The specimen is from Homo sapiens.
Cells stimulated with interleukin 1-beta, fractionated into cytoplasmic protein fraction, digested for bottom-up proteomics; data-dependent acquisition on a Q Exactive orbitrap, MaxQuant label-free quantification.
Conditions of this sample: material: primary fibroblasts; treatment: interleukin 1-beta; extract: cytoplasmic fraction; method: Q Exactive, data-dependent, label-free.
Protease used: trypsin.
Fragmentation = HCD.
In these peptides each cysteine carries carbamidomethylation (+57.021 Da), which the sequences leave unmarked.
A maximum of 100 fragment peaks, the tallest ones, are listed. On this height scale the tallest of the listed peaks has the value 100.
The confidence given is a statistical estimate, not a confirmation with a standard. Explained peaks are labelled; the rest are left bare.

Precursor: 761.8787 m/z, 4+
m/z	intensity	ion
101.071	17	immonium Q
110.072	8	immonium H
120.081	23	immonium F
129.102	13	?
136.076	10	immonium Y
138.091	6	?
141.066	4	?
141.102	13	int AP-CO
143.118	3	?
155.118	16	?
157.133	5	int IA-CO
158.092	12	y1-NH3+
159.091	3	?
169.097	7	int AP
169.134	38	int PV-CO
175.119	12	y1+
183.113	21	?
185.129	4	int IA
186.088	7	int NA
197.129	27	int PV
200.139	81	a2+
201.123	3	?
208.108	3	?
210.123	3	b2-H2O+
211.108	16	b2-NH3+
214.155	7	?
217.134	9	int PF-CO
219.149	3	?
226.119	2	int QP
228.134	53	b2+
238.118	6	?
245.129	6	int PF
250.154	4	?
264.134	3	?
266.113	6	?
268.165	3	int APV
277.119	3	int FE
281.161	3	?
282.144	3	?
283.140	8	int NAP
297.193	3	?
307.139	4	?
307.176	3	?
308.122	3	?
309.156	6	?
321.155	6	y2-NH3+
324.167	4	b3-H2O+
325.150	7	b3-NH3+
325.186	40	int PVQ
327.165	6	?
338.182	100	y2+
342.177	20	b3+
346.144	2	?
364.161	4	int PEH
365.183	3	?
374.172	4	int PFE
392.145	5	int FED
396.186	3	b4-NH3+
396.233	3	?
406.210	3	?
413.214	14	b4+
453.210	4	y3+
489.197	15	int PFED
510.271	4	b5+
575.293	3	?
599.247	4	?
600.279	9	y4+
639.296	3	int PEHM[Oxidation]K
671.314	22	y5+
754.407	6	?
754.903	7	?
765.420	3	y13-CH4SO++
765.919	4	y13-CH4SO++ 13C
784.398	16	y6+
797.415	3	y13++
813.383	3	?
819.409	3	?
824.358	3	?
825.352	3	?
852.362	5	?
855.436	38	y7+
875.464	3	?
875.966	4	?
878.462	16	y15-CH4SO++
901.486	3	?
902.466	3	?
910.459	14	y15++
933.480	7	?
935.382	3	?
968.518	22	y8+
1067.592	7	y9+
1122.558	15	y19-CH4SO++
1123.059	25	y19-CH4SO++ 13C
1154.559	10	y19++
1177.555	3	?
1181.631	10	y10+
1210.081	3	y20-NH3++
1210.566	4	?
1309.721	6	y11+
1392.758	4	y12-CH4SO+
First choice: NLNAPVQPFEDPEHM[Oxidation]KNVIALAFDYR [firm, 99%]
Modified residues: oxidation on M15 | Chemical formula: C137H206N36O41S | Monoisotopic mass: 3043.4862 Da | Share of listed intensity explained: 80% | Cleavages seen: 18 of 25 | Protein: Prolow-density lipoprotein receptor-related protein 1 (LRP1, Q07954) | Position in protein: 2219-2244 | Precursor neutral mass: 3043.486 Da | Order taken from the database: N1-L2, V6-Q7, P8-D11, P12-E13, H14-M15